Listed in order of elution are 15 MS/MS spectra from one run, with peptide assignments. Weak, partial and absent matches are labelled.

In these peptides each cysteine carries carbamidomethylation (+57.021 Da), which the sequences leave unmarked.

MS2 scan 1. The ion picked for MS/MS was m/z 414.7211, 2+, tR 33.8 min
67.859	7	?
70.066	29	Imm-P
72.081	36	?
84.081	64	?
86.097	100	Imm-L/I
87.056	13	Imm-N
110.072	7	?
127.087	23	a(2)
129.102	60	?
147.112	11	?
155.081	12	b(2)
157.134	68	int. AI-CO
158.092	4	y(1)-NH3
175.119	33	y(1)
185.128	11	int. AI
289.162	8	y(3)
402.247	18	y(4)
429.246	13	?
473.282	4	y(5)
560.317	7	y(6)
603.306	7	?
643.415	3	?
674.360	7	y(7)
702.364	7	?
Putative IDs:
1. GPNSAIGGR [99%]
Molecular formula: C33H57N13O12
Explained intensity: 61%
Precursor neutral mass: 827.428 Da

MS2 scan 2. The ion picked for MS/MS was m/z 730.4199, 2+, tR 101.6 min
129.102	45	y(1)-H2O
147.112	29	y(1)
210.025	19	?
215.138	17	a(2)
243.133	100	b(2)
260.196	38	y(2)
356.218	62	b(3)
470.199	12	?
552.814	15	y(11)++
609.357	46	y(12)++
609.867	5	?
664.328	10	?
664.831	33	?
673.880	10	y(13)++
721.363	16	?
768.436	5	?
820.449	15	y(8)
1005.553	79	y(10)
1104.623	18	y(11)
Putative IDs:
1. IELVGKDGSTTVLK [99%]
Molecular formula: C64H114N16O22
Explained intensity: 83%
Precursor neutral mass: 1458.825 Da

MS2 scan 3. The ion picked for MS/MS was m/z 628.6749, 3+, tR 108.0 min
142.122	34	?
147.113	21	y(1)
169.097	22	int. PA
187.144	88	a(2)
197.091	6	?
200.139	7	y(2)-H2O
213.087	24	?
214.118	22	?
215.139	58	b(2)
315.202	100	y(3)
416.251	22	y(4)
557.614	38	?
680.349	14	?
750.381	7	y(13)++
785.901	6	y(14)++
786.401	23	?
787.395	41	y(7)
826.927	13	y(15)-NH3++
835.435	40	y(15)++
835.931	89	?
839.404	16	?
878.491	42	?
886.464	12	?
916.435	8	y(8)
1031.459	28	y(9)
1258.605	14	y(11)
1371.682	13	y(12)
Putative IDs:
1. LTVAKLNIDENQETPAK [99%]
Molecular formula: C81H138N22O29
Explained intensity: 60%
Precursor neutral mass: 1883.003 Da

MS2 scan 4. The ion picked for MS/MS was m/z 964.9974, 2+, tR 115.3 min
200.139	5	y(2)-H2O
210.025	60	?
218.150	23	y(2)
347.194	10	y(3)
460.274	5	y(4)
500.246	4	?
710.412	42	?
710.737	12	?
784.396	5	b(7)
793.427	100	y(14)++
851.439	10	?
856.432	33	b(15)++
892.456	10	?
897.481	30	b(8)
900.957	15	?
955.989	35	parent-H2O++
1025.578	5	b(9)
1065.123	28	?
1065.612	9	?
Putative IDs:
1. VEDARNVLKEGEEIEAK [90%]
Molecular formula: C81H137N23O31
Explained intensity: 57%
Precursor neutral mass: 1927.980 Da

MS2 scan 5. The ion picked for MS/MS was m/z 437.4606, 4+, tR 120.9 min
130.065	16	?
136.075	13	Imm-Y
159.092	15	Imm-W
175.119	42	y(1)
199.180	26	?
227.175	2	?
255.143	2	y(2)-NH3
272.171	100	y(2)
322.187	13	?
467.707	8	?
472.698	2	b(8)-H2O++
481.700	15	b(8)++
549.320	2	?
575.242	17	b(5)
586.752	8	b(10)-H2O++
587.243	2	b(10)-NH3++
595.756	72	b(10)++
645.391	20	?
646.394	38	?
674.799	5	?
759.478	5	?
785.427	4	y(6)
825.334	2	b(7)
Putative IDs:
1. SRSEDYSHLDWVPR [90%]
Molecular formula: C76H111N23O25
Explained intensity: 69%
Precursor neutral mass: 1745.813 Da

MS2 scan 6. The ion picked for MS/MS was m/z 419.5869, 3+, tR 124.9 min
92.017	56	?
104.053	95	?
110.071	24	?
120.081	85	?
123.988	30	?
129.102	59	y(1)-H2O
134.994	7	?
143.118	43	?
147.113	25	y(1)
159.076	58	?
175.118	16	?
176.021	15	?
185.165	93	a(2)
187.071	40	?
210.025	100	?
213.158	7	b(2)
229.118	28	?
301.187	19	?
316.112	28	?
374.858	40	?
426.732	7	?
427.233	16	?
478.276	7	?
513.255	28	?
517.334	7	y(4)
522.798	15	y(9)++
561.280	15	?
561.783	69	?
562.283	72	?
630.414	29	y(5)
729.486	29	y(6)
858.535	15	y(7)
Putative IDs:
1. VLDAEVLELKK [99%]
Molecular formula: C57H101N13O18
Explained intensity: 24%
Precursor neutral mass: 1255.739 Da

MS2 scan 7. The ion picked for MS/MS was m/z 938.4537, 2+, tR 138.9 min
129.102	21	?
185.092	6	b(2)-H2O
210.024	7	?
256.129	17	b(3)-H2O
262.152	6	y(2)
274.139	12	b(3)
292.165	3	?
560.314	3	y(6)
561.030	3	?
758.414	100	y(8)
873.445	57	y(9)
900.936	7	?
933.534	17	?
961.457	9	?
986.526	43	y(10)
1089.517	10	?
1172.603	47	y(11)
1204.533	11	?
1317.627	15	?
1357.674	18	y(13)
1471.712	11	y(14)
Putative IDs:
1. TTAMNGQWIDPTGAAVSR [99%]
Molecular formula: C79H126N24O27S
Explained intensity: 76%
Precursor neutral mass: 1874.893 Da

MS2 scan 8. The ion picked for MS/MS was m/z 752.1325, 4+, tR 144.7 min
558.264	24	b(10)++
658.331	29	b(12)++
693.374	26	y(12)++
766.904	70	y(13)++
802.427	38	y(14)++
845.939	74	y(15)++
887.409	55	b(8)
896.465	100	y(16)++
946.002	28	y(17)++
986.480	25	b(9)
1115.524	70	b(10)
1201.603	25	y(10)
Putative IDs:
1. AEQEKSVDVEVTSAFALNQEQQDKLAK [90%]
Molecular formula: C128H209N35O48
Explained intensity: 100%
Precursor neutral mass: 3004.501 Da

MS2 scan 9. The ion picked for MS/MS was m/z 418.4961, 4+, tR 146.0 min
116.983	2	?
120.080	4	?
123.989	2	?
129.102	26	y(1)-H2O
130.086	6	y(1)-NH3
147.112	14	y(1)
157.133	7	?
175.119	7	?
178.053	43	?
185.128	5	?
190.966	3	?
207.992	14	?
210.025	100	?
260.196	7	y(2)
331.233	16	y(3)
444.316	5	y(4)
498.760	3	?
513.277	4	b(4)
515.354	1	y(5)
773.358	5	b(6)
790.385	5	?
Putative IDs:
1. RINEEMKIAAAIALK [99%]
Molecular formula: C73H131N21O21S
Explained intensity: 30%
Precursor neutral mass: 1669.955 Da

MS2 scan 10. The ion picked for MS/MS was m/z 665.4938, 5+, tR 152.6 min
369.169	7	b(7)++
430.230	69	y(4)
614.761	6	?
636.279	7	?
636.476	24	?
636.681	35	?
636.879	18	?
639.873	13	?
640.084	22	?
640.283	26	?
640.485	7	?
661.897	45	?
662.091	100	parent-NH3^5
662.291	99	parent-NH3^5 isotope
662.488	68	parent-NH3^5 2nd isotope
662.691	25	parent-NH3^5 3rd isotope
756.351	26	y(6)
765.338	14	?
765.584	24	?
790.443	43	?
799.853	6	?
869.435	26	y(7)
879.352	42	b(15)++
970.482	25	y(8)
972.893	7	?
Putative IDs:
1. GAHAREDFEDRDDENWLCHTLYYPGEK [60%]
Precursor neutral mass: 3322.433 Da

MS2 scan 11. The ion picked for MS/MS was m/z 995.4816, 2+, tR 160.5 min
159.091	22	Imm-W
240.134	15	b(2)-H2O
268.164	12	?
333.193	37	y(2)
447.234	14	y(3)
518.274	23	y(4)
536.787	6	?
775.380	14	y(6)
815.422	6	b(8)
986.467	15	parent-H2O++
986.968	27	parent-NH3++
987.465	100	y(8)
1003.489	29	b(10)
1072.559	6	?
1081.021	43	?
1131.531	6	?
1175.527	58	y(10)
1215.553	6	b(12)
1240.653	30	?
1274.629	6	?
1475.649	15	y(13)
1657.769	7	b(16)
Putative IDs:
1. KEGTVNSVGMPDAWANWK [90%]
Molecular formula: C88H132N24O27S
Explained intensity: 78%
Precursor neutral mass: 1988.949 Da

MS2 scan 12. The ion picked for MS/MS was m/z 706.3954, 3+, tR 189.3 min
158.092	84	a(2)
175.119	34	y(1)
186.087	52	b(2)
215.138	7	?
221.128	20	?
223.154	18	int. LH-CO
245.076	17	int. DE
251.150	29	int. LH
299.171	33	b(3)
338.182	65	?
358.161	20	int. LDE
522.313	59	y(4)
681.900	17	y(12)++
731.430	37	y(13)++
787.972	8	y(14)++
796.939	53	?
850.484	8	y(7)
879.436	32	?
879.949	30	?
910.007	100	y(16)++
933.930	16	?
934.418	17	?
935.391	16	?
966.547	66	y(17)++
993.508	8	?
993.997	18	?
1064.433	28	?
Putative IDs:
1. NALDEIVVDGIKTNIPLHR [90%]
Molecular formula: C93H157N27O29
Explained intensity: 65%
Precursor neutral mass: 2116.164 Da

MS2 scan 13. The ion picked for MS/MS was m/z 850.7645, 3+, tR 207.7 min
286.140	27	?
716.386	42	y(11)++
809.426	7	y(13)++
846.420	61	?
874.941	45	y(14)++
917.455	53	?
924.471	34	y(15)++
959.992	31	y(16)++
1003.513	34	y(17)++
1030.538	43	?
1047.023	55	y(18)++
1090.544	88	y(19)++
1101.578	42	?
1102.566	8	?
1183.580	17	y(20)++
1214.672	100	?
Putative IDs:
1. LAWSSSAVMADNQDLFLEQLRR [90%]
Molecular formula: C111H176N32O35S
Explained intensity: 51%
Precursor neutral mass: 2549.272 Da
Further peaks fit a co-eluting peptide: ADVVTLALAGDIDEVAK, charge 2, m/z 850.46; its peaks: 286.140: b(3); 846.420: y(8); 917.455: y(9); 1030.538: y(10); 1101.578: y(11)

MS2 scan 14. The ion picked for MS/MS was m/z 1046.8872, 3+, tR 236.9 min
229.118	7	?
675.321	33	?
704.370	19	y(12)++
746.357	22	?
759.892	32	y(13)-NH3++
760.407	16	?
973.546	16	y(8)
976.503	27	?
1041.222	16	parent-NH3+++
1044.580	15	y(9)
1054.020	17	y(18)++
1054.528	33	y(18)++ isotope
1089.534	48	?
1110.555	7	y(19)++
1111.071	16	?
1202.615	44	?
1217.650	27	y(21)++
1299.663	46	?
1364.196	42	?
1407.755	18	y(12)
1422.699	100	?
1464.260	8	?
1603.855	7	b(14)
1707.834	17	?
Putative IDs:
1. VLTVEYTLLKDVNDQPEHAAQMIELLR [90%]
Molecular formula: C139H228N36O44S
Explained intensity: 33%
Precursor neutral mass: 3137.640 Da

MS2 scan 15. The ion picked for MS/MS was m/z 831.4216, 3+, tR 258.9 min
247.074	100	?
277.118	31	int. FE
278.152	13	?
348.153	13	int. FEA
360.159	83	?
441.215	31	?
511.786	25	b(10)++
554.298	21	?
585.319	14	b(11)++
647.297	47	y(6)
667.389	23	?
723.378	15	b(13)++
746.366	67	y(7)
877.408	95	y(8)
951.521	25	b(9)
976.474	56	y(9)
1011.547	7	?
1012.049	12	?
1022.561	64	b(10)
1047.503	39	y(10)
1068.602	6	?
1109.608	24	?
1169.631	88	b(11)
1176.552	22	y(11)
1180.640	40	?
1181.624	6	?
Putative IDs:
1. LAALRDPVDAFFEAVMVNAEDAK [90%]
Molecular formula: C111H174N28O35S
Explained intensity: 62%
Precursor neutral mass: 2491.243 Da

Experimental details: Sampled organism(s): Pseudomonas putida KT2440. The study asks how loss of the tRNA pseudouridine synthases TruA or RluA changes the proteome of Pseudomonas putida, in relation to an elevated mutation frequency. Wild-type, truA deletion and rluA deletion strains were grown in three independent cultures each to mid-log phase and compared by label-free whole-cell proteomics. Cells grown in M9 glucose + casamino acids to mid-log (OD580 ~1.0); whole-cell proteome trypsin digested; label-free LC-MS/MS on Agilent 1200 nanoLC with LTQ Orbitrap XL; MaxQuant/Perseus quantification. Recorded for this sample: strain: PaW85 (KT2440 isogenic); material: whole cells; genotype: truA deletion; medium: M9 glucose + casamino acids; time: mid-log phase. The digesting enzyme was trypsin. Spectrometer: LTQ Orbitrap XL.